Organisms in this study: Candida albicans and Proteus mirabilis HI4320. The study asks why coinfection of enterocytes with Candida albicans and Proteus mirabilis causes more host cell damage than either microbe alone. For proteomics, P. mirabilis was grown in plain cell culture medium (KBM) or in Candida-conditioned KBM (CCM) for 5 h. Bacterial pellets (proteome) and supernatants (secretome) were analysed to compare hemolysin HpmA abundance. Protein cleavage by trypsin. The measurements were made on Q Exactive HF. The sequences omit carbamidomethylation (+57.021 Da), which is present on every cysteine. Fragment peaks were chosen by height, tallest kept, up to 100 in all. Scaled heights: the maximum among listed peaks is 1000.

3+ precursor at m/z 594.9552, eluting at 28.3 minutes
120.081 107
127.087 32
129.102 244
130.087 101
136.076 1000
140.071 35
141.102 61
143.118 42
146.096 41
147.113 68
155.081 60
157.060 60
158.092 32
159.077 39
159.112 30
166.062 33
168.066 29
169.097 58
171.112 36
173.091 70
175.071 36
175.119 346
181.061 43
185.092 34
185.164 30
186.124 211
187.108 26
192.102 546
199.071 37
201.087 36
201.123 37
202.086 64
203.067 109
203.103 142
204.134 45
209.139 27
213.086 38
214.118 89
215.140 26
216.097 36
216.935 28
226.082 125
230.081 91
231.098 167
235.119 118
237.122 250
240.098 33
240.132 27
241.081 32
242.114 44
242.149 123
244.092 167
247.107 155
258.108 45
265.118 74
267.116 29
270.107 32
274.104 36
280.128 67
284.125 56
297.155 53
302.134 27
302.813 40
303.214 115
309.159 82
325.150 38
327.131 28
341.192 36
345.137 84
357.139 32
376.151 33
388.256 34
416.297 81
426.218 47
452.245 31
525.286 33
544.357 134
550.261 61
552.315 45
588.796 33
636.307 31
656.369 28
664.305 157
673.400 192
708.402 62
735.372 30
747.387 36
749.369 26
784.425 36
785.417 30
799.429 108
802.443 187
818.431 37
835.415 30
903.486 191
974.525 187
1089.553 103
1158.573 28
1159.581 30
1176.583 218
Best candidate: no reliable match
Observed mass: 1781.844 Da